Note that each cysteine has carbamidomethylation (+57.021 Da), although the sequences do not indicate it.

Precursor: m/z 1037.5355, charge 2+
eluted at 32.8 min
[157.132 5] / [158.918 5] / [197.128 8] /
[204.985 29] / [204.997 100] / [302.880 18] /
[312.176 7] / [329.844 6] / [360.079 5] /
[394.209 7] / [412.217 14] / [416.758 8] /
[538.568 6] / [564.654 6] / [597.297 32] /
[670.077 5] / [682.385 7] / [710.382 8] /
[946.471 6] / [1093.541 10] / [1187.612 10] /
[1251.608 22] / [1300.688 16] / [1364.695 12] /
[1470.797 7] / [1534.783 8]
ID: [Delta:H(2)C(2)]-LGNTQGIISAFSTIM[Oxidation]SVHR, 0.90
Modifications: an acetaldehyde adduct on the N-terminus and oxidation on M15 | Calculated monoisotopic mass: 2073.0677 Da | Error: -5.4 ppm | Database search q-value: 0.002 | From protein: ATP synthase peripheral stalk subunit OSCP, mitochondrial (Atp5po, Q9DB20) | Protein positions: 118-136 | Observed mass: 2073.056 Da | Residues the ladder does not order: L1-G2, N3-T4, Q5-G6, S9-A10, S12-V17, H18-R19
Matched peaks: 197.128 (b2), 312.176 (y2), 394.209 (b4-H2O), 412.217 (b4), 597.297 (b6), 682.385 (a7), 710.382 (b7), 946.471 (y8), 1093.541 (y9), 1187.612 (y11-CH4SO), 1251.608 (y11), 1300.688 (y12-CH4SO), 1364.695 (y12), 1470.797 (y14-CH4SO)

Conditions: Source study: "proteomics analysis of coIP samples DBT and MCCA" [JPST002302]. Taxon: Mus musculus. Sample conditions: genotype: wild type; treatment: anti-DBT antibody pull-down. Proteins were digested with trypsin. Setup: Q Exactive, HCD.